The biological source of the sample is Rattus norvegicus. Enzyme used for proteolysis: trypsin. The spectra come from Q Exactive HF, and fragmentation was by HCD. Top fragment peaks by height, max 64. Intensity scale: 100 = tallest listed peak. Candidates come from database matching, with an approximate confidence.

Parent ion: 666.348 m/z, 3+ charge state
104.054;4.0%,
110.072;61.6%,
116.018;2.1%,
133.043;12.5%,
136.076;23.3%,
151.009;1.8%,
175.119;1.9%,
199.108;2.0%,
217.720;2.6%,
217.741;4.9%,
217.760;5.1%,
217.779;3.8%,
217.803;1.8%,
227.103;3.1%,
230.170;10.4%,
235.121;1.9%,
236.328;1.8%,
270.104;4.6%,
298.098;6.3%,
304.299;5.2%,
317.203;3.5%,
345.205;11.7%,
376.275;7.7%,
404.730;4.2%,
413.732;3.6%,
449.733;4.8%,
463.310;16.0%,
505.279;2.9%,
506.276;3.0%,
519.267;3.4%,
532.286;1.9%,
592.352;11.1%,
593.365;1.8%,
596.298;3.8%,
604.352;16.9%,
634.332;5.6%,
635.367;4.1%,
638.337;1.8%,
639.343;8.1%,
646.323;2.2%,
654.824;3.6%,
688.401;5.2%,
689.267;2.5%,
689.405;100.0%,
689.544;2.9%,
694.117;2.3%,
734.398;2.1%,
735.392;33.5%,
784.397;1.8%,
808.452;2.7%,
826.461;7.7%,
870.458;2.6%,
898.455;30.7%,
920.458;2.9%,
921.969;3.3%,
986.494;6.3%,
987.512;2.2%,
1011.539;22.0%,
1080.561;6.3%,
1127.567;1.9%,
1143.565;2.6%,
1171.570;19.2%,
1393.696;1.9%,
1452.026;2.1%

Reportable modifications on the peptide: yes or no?
Yes. Modification list: a TMT 6/10/11-plex tag on the N-terminus, carbamidomethylation on C8 and a TMT 6/10/11-plex tag on K13.

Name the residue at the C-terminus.
K = lysine.

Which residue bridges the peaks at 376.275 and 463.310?
Gap 87.035: serine (S), residue mass 87.032.

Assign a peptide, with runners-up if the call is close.
[+229.1629]-SSTVMYIC[+57.0215]HPESK[+229.1629] (high, 99%)

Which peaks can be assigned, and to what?
y1 at 376.275, y2 at 463.310, y3 at 592.352, y4 at 689.405, y4^2+ at 345.205, y5 at 826.461, y5^2+ at 413.732, y6 at 986.494, y9 at 1393.696, b1 at 317.203, b3 at 505.279, b4 at 604.352, b5 at 735.392, b6 at 898.455, b7 at 1011.539, b8 at 1171.570, b9^2+ at 654.824, y5-H2O at 808.452, y5-H2O^2+ at 404.730, a6 at 870.458, int. PE-CO at 199.108, int. PE at 227.103, int. HP at 235.121, int. C[+57.0215]H-CO at 270.104, int. C[+57.0215]H at 298.098, imm(M) at 104.054, imm(H) at 110.072, imm(C(cam)) at 133.043, imm(Y) at 136.076, tag ion at 230.170

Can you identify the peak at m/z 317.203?
Peak at m/z 317.203, assigned b1: the first residue (S), charge 1+.

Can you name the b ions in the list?
b1, b3, b4, b5, b6, b7, b8 and b9.

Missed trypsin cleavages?
It has none.

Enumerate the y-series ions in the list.
y1, y2, y3, y4, y5, y6 and y9.